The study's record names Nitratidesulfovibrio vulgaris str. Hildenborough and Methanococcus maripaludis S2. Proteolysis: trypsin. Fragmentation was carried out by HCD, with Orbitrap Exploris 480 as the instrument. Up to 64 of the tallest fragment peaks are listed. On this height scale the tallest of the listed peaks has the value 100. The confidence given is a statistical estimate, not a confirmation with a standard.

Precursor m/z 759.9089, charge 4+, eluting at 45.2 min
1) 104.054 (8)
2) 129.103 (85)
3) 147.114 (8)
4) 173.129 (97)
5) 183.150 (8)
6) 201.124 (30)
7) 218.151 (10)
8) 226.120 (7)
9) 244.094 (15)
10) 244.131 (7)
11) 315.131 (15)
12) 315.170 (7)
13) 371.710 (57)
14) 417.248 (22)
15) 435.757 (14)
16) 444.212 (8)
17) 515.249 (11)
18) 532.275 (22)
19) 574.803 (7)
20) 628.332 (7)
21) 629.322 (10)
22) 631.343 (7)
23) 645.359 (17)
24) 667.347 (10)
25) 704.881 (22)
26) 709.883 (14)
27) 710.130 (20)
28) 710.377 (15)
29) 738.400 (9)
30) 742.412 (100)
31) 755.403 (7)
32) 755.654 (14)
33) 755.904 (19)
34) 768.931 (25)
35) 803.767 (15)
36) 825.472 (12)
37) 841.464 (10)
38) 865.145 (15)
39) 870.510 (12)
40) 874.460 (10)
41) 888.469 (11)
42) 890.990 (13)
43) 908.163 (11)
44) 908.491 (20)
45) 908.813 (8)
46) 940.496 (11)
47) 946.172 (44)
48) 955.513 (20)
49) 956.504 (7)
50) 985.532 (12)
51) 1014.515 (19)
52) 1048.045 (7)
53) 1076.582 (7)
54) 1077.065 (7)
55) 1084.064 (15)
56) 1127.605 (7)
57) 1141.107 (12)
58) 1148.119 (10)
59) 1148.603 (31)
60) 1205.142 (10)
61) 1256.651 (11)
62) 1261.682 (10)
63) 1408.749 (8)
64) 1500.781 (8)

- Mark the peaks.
  y1 +K at 147.114 | y2 +A at 218.151 | y4 +AQ at 417.248 | y5 +D at 532.275 | y6 +I at 645.359 | y7 +P at 742.412 | y7²⁺ at 371.710 | y8 +K at 870.510 | y8²⁺ at 435.757 | y9 +D at 985.532 | y10 +Y at 1148.603 | y10²⁺ at 574.803 | y11 +I at 1261.682 | y11²⁺ at 631.343 | y12 +F at 1408.749 | y12²⁺ at 704.881 | y13²⁺ +K at 768.931 | y14²⁺ +I at 825.472 | y15²⁺ +M at 890.990 | y16²⁺ +E at 955.513 | y18²⁺ +EI at 1076.582 | y19²⁺ +E at 1141.107 | y20²⁺ +K at 1205.142 | y20³⁺ at 803.767 | y21³⁺ +I at 841.464 | y22³⁺ +A at 865.145 | y23³⁺ +E at 908.163 | y24³⁺ +N at 946.172 | y24⁴⁺ at 709.883 | b2 +SL at 201.124 | b3 +N at 315.170 | b4 +E at 444.212 | b5 +A at 515.249 | b6 +I at 628.332 | b9 +KEE at 1014.515 | b10 +I at 1127.605 | b11 +E at 1256.651 | b13 +MI at 1500.781 | b15²⁺ +KF at 888.469 | b18²⁺ +IYD at 1084.064 | b19²⁺ +K at 1148.119 | b24³⁺ at 940.496 | y1-H2O at 129.103 | a2 at 173.129 | p-H2O⁴⁺ at 755.403 | p-NH3⁴⁺ at 755.654 | int. NE at 244.094 | int. DK at 244.131 | int. NEA at 315.131 | imm(M) at 104.054 | y24⁴⁺ 13C at 710.130 | y24⁴⁺ 13C2 at 710.377 | p-NH3⁴⁺ 13C at 755.904 | y23³⁺ 13C at 908.491

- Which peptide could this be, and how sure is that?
  * SLNEAIKEEIEMIKFIYDKPIDAQAK [99%]